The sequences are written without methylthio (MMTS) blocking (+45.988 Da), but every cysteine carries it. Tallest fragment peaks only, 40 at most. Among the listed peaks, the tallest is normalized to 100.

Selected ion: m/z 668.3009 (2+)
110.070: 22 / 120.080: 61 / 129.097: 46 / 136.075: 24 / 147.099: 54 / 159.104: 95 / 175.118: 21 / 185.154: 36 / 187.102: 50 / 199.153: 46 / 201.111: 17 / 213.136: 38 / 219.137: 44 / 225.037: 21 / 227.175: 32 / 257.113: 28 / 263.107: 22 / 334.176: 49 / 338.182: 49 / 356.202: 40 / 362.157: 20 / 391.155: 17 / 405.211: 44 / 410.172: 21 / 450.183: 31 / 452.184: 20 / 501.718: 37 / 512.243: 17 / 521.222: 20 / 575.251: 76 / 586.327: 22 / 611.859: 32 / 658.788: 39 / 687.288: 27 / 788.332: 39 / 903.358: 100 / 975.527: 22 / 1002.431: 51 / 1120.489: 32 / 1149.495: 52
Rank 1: SVFVDTHN[-17.0265]DYR [likely]
Fragment assignments:
110.070: 22 imm H / 120.080: 61 imm F / 129.097: 46 n/a / 136.075: 24 imm Y / 147.099: 54 n/a / 159.104: 95 n/a / 175.118: 21 y1 / 185.154: 36 n/a / 187.102: 50 n/a / 199.153: 46 n/a / 201.111: 17 n/a / 213.136: 38 n/a / 219.137: 44 n/a / 225.037: 21 n/a / 227.175: 32 n/a / 257.113: 28 n/a / 263.107: 22 n/a / 334.176: 49 b3 / 338.182: 49 y2 / 356.202: 40 n/a / 362.157: 20 n/a / 391.155: 17 n/a / 405.211: 44 n/a / 410.172: 21 n/a / 450.183: 31 n/a / 452.184: 20 y7++ / 501.718: 37 y8++ / 512.243: 17 n/a / 521.222: 20 n/a / 575.251: 76 y9++ / 586.327: 22 n/a / 611.859: 32 n/a / 658.788: 39 n/a / 687.288: 27 y5 / 788.332: 39 y6 / 903.358: 100 y7 / 975.527: 22 n/a / 1002.431: 51 y8 / 1120.489: 32 n/a / 1149.495: 52 y9

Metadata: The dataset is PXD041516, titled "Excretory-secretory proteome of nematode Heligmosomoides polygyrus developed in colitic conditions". Biological source: Heligmosomoides polygyrus bakeri. The study compares the excretory-secretory proteins of Heligmosomoides polygyrus bakeri fourth-stage larvae, males and females, that developed in mice with dextran sulphate sodium-induced colitis or in untreated control mice. Larvae were collected six days after infection, cultured by sex, and their secreted proteins identified by LC-MS/MS. Sample details: material: excretory-secretory products; time: L4 stage (6 days post infection). The protease here was trypsin. The peptides were measured on LTQ Orbitrap Elite.